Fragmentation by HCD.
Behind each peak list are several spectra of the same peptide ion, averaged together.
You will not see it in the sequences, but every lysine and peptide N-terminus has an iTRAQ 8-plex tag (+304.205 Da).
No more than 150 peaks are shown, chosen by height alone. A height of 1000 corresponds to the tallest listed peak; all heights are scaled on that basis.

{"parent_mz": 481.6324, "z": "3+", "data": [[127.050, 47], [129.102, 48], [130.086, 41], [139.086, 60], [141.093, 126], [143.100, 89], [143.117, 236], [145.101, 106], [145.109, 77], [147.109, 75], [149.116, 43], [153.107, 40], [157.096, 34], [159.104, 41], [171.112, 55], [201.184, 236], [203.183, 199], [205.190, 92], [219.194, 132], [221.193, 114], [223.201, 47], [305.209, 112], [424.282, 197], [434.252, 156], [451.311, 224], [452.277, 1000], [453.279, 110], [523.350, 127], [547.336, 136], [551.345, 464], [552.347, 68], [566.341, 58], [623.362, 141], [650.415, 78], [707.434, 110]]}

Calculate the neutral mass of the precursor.
From (m/z − 1.00728) × 3 we get 1441.875 Da.

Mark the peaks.
y1 +K (451.311); y2 +D (566.341); y3 +G (623.362); b1 +F (452.277); b2 +V (551.345); b3 +V (650.415); b4 +G (707.434); a1 (424.282); a2 (523.350); VG-CO internal (129.102); GL-CO internal (143.117); VG internal (157.096); GL internal (171.112); cleaved tag (305.209); b1 isotope (453.279); b2 isotope (552.347)

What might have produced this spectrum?
FVVGLGDK
Posterior probability: 0.99

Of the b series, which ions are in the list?
b1, b2, b3 and b4.